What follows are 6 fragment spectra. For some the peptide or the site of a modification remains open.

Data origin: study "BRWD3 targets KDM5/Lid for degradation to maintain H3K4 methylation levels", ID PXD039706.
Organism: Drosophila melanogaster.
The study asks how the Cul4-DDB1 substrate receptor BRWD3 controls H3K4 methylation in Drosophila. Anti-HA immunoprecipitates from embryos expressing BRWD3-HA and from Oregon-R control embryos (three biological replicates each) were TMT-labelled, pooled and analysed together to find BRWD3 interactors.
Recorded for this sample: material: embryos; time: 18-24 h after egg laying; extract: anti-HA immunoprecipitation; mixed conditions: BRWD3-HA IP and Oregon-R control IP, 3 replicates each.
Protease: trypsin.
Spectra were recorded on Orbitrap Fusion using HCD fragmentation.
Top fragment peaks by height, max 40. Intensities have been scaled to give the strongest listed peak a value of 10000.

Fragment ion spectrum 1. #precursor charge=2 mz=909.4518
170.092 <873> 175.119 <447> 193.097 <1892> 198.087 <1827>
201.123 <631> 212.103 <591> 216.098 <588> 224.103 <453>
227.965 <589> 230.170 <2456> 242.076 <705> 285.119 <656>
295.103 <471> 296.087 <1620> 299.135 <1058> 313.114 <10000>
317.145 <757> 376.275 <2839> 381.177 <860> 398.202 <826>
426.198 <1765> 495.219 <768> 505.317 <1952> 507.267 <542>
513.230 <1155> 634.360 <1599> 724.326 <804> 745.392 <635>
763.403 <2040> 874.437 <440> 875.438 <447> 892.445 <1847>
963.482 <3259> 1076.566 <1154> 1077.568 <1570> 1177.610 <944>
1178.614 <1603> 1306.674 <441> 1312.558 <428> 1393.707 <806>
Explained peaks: 376.275: y1, 505.317: y2, 634.360: y3, 763.403: y4, 398.202: b4, 745.392: y4-18, 381.177: b4-17, 495.219: b5-17, 230.170: intact tag
Rank 1: [+42.0106]-GVQANLDDLSEEEK[+229.1629]
Confidence: 90%
Mods: acetylation on the N-terminus and a TMT 6/10/11-plex tag on K14 | Bond coverage: 5 of 13

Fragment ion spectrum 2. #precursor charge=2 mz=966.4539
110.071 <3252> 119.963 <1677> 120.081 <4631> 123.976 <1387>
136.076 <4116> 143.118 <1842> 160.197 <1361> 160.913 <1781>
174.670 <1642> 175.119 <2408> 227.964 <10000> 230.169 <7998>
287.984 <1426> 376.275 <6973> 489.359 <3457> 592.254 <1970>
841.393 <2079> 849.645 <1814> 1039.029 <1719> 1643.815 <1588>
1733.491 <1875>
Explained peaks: none made
Rank 1: no peptide assigned

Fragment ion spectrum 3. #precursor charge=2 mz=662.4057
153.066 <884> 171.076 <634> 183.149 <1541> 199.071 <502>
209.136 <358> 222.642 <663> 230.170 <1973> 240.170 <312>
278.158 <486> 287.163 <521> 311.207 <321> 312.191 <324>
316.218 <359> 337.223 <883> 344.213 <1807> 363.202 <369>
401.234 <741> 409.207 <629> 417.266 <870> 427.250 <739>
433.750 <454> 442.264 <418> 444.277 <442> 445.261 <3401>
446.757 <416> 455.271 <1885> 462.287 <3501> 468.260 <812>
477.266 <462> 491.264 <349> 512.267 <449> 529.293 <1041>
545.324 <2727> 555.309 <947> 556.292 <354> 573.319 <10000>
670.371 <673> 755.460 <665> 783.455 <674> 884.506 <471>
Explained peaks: 230.170: intact tag
Rank 1: [+229.1629]-TIFVSGNK[+229.1629]
Confidence: 50%
Next best: [+229.1629]-TLFVSGNK[+229.1629] [10%]; anything else [40%]

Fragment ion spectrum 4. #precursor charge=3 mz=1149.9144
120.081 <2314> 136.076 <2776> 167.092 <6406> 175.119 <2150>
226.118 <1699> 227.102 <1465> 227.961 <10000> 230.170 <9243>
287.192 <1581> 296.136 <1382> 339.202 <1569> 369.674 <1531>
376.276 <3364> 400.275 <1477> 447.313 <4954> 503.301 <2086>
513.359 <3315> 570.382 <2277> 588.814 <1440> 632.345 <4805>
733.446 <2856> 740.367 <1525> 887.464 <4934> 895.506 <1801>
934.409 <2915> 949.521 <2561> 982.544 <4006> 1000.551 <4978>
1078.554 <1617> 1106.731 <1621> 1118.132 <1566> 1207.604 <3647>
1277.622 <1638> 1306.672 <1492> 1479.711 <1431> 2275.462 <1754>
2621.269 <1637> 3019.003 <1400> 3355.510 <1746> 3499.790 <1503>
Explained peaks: none made
Rank 1: no peptide assigned

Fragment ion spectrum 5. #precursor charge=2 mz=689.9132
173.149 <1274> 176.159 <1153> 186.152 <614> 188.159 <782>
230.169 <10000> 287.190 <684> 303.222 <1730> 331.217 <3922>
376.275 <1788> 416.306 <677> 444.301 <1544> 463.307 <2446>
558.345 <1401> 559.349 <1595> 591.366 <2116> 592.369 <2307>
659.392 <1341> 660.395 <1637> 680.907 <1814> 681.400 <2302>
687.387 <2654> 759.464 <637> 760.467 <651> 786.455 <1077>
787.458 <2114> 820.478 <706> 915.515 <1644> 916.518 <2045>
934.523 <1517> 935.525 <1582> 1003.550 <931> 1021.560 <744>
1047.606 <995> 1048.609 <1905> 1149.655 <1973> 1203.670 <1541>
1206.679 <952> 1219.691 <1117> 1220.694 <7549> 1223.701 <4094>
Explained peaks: 376.275: y1, 935.525: y6, 1048.609: y7, 331.217: b1, 444.301: b2, 759.464: b5, 1003.550: b7, 787.458: y5-17, 303.222: a1, 416.306: a2, 680.907: parent-18^2, 681.400: parent-17^2, 230.169: intact tag
Rank 1: [+229.1629]-TLMIAM[+15.9949]PK[+229.1629]
Confidence: 45%
Next best: anything else [55%]

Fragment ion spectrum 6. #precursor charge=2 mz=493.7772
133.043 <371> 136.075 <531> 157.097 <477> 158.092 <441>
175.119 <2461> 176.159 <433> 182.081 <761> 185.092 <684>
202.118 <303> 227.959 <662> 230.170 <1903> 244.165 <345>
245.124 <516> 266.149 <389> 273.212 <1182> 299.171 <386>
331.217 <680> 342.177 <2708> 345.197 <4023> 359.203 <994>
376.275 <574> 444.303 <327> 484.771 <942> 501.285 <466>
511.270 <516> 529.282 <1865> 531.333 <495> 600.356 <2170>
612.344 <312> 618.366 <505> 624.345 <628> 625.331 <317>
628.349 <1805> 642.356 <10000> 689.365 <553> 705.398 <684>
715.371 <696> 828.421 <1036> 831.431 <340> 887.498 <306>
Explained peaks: 175.119: y1, 359.203: y3, 642.356: y6, 345.197: b1, 529.282: b3, 628.349: b4, 158.092: y1-17, 245.124: y2-17, 342.177: y3-17, 624.345: y6-18, 625.331: y6-17, 511.270: b3-18, 501.285: a3, 600.356: a4, 484.771: parent-18^2, 157.097: PS-28 internal, 185.092: PS internal, 230.170: intact tag
Rank 1: [+229.1629]-DPSVPSR
Confidence: 30%
Next best: anything else [70%]